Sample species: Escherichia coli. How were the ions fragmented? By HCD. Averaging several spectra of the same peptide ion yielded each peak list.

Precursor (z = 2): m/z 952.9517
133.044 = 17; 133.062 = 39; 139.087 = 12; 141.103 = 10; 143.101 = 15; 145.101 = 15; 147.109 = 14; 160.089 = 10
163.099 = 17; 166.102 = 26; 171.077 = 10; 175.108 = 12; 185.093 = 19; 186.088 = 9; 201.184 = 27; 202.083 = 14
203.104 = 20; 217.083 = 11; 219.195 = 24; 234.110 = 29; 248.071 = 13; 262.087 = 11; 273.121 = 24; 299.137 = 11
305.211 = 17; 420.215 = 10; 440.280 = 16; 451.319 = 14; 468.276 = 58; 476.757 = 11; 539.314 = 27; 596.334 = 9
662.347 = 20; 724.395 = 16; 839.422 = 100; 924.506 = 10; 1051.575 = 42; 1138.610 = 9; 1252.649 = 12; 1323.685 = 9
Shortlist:
1. (itraq8)-YAGQDIVSNASC(cam)TTN (99%)
Modified residues: an iTRAQ 8-plex tag on the N-terminus and carbamidomethylation on C12 | Monoisotopic mass: 1903.8889 Da | Matched intensity: 68% | Bond coverage: 11 of 14 | Protein: Glyceraldehyde-3-phosphate dehydrogenase A (gapA, P0A9B2) | Residues: 139-153 | Organism: Escherichia coli | Stretches of unproven order: I6-V7, S11-T13
Fragment annotation:
133.044  imm C(cam)
133.062  y1
175.108  int TT-28
185.093  int TT-18
186.088  int GQ
202.083  int SN
203.104  int TT
217.083  y2-17
234.110  y2
248.071  int SC(cam)
262.087  int C(cam)T
273.121  int SNA
305.211  intact tag
440.280  a1
468.276  b1
539.314  b2
596.334  b3
724.395  b4
839.422  b5
1051.575  b7
1138.610  b8
1252.649  b9
1323.685  b10